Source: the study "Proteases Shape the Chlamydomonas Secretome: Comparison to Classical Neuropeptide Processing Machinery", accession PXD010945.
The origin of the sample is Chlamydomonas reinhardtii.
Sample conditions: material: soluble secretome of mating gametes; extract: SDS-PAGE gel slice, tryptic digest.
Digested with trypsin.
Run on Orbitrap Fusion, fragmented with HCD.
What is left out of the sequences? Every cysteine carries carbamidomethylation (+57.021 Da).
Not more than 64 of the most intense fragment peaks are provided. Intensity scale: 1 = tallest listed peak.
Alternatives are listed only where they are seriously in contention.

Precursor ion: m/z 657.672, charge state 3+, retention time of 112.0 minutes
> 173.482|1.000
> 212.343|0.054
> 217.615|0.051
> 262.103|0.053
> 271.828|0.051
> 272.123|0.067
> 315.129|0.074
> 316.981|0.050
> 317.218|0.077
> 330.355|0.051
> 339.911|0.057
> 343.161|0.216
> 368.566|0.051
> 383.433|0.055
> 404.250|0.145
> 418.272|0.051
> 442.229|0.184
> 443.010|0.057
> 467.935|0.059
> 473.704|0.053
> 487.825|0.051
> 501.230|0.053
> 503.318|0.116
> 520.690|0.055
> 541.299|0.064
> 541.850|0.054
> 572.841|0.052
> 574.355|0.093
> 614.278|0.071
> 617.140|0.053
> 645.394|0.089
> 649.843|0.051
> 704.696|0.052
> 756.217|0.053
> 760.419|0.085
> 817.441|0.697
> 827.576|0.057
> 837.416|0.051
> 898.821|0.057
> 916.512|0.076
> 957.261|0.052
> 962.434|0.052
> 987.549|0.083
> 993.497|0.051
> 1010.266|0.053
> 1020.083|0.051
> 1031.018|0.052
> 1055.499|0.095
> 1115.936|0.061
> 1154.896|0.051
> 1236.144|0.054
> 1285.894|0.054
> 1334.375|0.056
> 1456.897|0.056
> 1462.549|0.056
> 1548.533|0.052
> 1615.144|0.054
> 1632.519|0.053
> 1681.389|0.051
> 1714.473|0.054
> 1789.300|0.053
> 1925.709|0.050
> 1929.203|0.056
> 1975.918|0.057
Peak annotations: [(317.218, "y3 +VAK"), (404.250, "y4 +S"), (503.318, "y5 +V"), (574.355, "y6 +A"), (645.394, "y7 +A"), (760.419, "y8 +D"), (817.441, "y9 +G"), (916.512, "y10 +V"), (987.549, "y11 +A"), (343.161, "b4"), (442.229, "b5 +V"), (541.299, "b6 +V"), (1055.499, "b12"), (837.416, "b10-18"), (272.123, "VGD internal"), (315.129, "GDAA internal")]
First choice: GAVDVVGDAAEAVGDAAVSVAK (prob. 99%)
Monoisotopic mass: 1969.9956 Da; Share of listed intensity explained: 39%; Bonds covered: 12 of 21; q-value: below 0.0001; From protein: Uncharacterized protein (CHLRE_14g632350v5, A0A2K3CYS9); Residues: 99-120; Protein's organism: Chlamydomonas reinhardtii; Order not shown by the fragments: G1-D4, G7-E11, V20-K22